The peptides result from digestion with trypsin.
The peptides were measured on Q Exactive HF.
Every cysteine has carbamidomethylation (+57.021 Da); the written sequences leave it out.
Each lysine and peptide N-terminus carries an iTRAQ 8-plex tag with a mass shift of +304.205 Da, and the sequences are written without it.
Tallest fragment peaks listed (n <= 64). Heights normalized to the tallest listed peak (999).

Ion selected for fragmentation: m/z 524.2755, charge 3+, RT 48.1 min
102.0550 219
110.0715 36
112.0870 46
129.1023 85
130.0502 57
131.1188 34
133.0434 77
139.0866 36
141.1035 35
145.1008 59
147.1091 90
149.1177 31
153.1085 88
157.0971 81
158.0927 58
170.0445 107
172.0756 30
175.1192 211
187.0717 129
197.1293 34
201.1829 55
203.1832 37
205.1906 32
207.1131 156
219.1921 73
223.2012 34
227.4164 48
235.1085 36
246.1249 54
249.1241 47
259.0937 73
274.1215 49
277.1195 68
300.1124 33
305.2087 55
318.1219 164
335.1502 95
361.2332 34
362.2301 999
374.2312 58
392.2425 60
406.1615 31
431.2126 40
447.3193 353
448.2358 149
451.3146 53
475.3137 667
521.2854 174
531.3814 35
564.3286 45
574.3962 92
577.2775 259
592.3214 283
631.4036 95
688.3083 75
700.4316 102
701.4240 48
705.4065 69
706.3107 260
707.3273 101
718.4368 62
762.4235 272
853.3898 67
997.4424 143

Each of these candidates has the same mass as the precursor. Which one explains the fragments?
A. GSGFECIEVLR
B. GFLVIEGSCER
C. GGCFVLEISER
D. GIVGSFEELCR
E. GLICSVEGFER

D

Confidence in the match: 0.99
Assignments:
102.0550,immonium E
112.0870,immonium R-NH3
129.1023,internal VG-CO
133.0434,immonium C(cam)
157.0971,internal VG
158.0927,y1-NH3
175.1192,y1
207.1131,internal SF-CO
235.1085,internal SF
249.1241,internal FE-CO
259.0937,internal EE
274.1215,internal LC
277.1195,internal FE
318.1219,y2-NH3
335.1502,y2
362.2301,b1
406.1615,internal FEE
431.2126,y3-NH3
447.3193,a2
448.2358,y3
475.3137,b2
574.3962,b3
577.2775,y4
631.4036,b4
688.3083,y5-H2O
700.4316,b5-H2O
706.3107,y5
718.4368,b5
853.3898,y6
997.4424,y8